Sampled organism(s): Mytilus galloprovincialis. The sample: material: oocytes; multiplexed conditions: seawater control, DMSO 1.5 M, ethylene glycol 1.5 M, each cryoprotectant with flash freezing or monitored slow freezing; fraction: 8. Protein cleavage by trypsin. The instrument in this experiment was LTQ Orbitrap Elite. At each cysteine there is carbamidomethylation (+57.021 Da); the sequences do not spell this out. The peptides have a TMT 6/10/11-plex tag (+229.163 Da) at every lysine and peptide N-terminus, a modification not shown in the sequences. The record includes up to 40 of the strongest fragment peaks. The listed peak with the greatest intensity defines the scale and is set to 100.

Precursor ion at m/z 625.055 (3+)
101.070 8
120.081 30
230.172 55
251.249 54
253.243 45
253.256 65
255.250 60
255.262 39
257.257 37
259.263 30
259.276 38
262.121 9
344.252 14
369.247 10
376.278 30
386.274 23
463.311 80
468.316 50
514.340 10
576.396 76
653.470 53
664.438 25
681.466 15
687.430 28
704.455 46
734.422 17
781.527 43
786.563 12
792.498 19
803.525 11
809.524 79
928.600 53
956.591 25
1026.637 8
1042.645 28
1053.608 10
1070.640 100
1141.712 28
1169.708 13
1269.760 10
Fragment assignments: 101.07 imm. Q | 120.08 imm. F | 230.17 intact tag | 262.12 internal FN | 376.28 y1 | 386.27 b1 | 463.31 y2 | 468.32 b2-NH3 | 576.40 y3 | 653.47 a4 | 664.44 b4-NH3 | 681.47 b4 | 687.43 y4-NH3 | 704.46 y4 | 781.53 a5 | 792.50 b5-NH3 | 803.53 y5 | 809.52 b5 | 928.60 a6 | 956.59 b6 | 1042.65 a7 | 1053.61 b7-NH3 | 1070.64 b7 | 1141.71 a8 | 1169.71 b8
Possible peptides:
* RVPVQFNVQLSK | firm
Theoretical neutral mass: 1872.1351 Da
Bonds covered: 9 of 11
Protein's organism: Mytilus galloprovincialis